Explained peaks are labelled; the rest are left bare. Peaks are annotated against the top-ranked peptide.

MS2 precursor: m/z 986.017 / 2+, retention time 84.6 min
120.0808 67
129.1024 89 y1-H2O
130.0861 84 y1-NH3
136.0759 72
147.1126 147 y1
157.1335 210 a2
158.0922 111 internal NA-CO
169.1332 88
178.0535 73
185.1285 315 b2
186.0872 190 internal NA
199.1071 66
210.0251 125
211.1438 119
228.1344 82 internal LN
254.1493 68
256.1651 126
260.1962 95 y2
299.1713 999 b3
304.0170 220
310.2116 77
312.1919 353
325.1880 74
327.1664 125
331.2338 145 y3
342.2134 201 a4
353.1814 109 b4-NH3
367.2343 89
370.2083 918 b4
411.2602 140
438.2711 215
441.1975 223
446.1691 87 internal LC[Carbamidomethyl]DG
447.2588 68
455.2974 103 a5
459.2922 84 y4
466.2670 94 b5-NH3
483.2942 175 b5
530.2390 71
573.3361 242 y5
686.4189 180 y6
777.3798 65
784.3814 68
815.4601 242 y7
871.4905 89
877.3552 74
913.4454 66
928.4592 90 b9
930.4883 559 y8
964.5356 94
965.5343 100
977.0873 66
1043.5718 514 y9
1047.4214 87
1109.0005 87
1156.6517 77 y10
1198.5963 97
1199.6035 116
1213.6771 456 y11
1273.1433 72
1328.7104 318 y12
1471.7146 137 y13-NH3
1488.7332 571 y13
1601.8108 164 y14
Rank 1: ALNALC[Carbamidomethyl]DGLIDELNQALK - secure
Formula: C84H143N23O29S
Matched intensity: 69%
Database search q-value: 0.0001
Source protein: Enoyl-CoA hydratase, mitochondrial (ECHS1, P30084)
Measured neutral mass: 1970.019 Da

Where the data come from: The sample was prepared from Homo sapiens. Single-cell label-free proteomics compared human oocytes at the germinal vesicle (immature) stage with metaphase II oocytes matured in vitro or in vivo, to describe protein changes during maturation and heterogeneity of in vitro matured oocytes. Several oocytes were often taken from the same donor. The enzyme used for digestion was trypsin. Instrument and fragmentation method: Q Exactive HF, HCD.